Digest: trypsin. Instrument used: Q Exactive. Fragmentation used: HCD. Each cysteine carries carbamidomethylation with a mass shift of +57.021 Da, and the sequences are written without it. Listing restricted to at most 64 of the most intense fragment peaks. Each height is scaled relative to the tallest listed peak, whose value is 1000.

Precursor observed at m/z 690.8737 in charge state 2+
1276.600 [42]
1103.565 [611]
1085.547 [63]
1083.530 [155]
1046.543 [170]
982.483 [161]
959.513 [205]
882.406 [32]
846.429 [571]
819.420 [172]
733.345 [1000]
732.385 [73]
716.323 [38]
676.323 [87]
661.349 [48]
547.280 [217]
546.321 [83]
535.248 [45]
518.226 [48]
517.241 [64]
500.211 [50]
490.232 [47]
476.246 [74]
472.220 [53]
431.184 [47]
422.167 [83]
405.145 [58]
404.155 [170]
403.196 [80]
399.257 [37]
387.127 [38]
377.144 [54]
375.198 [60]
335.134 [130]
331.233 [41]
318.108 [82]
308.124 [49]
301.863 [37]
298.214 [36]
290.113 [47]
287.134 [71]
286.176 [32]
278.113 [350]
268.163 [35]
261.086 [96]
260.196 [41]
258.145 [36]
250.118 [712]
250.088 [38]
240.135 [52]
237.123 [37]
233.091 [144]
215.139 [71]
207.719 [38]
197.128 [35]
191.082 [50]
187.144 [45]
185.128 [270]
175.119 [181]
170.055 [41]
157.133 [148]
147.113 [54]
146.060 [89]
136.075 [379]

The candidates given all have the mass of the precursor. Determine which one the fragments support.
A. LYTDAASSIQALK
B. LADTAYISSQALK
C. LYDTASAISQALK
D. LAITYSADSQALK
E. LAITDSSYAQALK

D, which is LAITYSADSQALK. Matches among the b and y ions: 3 for A, 5 for B, 4 for C, 12 for D and 8 for E.

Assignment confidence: 99%
Peak labels: 136.075 = immonium Y, 185.128 = b_2, 819.420 = y_8, 982.483 = y_9, 1083.530 = y_10, 157.133 = a_2, 546.321 = y_5, 732.385 = y_7, 287.134 = internal-SQA, 147.113 = y_1, 661.349 = y_6, 331.233 = y_3, 260.196 = y_2, 399.257 = b_4, 298.214 = b_3, 268.163 = internal-AIT-H2O, 286.176 = internal-AIT